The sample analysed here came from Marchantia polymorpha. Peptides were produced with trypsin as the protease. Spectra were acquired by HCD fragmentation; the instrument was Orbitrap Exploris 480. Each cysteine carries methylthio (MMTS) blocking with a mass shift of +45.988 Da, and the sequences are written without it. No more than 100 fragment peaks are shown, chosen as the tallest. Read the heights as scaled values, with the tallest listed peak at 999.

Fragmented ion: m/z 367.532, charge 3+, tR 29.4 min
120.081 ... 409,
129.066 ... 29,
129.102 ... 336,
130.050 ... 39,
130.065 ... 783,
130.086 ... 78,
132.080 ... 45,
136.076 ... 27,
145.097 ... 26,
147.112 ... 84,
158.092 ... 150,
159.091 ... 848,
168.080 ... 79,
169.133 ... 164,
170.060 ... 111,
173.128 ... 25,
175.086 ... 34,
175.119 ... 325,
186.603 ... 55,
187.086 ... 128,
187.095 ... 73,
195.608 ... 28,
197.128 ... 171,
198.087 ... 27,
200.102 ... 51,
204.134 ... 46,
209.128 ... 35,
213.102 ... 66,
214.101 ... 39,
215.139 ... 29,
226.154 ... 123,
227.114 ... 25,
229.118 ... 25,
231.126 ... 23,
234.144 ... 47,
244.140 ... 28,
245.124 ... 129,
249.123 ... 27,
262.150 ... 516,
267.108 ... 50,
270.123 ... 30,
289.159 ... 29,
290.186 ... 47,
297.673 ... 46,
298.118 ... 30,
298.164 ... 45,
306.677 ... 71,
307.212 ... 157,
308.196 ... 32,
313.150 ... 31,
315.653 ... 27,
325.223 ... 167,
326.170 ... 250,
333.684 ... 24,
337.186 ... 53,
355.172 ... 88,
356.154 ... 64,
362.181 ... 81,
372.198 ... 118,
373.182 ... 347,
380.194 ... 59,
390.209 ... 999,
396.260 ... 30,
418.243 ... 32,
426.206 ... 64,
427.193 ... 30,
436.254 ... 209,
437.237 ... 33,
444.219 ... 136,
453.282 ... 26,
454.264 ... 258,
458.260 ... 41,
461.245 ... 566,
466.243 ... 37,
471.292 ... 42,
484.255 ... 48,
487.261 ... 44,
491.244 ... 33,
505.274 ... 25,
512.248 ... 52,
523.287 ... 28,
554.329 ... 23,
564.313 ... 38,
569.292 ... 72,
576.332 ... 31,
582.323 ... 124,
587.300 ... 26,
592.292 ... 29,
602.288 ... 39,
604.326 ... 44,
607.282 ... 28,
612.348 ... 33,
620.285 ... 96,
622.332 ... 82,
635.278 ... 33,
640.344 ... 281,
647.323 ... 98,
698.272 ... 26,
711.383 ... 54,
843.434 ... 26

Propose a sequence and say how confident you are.
KPVEWAQSR
Certainty: secure, 99%
Other contenders: n/a

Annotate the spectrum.
158.092  y1-NH3
159.091  imm. W
169.133  int PV-CO
175.119  y1
186.603  y3-H2O²⁺
187.095  y3-NH3²⁺
195.608  y3²⁺
197.128  int PV
200.102  int AQ
209.128  b2-NH3
226.154  b2
229.118  int VE
231.126  y4²⁺
244.140  y2-H2O
245.124  y2-NH3
262.150  y2
307.212  b3-H2O
308.196  b3-NH3
315.653  y5-NH3²⁺
325.223  b3
326.170  int PVE
372.198  y3-H2O
373.182  y3-NH3
390.209  y3
436.254  b4-H2O
437.237  b4-NH3
444.219  y4-NH3
454.264  b4
461.245  y4
512.248  int PVEW
612.348  a5
622.332  b5-H2O
640.344  b5
647.323  y5
711.383  b6

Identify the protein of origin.
Uncharacterized protein (AXG93_399s1250, A0A176WL04), residues 2097 to 2105.

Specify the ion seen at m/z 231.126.
The signal at m/z 231.126 is annotated y4²⁺: the last 4 residues (AQSR), charge 2+.

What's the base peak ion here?
m/z 390.209 is y3: the last 3 residues (QSR), charge 1+.